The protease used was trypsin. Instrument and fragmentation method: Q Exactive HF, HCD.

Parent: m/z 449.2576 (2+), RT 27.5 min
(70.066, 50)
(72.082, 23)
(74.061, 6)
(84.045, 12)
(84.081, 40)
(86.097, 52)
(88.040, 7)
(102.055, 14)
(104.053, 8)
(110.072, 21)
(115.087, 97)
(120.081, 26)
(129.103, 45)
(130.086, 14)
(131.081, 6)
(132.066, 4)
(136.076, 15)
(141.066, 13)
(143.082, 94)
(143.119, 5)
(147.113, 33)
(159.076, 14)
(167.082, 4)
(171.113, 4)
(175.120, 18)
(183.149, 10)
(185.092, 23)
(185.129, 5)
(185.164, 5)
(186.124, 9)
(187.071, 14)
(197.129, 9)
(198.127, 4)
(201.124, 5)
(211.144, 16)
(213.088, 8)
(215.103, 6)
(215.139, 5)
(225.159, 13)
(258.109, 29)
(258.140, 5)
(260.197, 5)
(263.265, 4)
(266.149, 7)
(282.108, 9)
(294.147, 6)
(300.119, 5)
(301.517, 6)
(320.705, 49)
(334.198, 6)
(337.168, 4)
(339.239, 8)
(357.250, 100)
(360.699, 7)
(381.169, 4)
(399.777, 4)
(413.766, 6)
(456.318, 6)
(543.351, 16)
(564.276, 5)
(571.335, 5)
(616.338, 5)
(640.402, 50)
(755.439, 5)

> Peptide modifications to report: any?
No, nothing to report.

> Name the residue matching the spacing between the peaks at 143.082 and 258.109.
Gap of 115.027 observed, consistent with residue mass 115.027 for aspartate (D).

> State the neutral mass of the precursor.
896.501 Da, the result of (m/z minus 1.00728) times 2.

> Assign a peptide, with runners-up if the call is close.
{"AADPSVPLK": "very strong"}

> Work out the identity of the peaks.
{"imm P": 70.066, "imm V": 72.082, "imm K-NH3": 84.081, "imm L/I": 86.097, "imm D": 88.040, "a2": 115.087, "y1-H2O": 129.103, "y1-NH3": 130.086, "b2": 143.082, "y1": 147.113, "AD-CO internal": 159.076, "PS-H2O internal": 167.082, "PL-CO internal": 183.149, "PS internal": 185.092, "AD internal": 187.071, "VP internal": 197.129, "PL internal": 211.144, "DP internal": 213.088, "b3": 258.109, "y2": 260.197, "DPS-H2O internal": 282.108, "DPS internal": 300.119, "y6++": 320.705, "y3-H2O": 339.239, "y3": 357.250, "y4": 456.318, "y5": 543.351, "y6": 640.402}

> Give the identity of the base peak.
Identity of m/z 357.250: y3 - the last 3 residues (PLK), charge 1+.

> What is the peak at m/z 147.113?
The m/z 147.113 peak is y1, meaning the last residue (K), charge 1+.

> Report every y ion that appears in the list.
y1, y2, y3, y4, y5 and y6.

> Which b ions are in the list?
b2 and b3.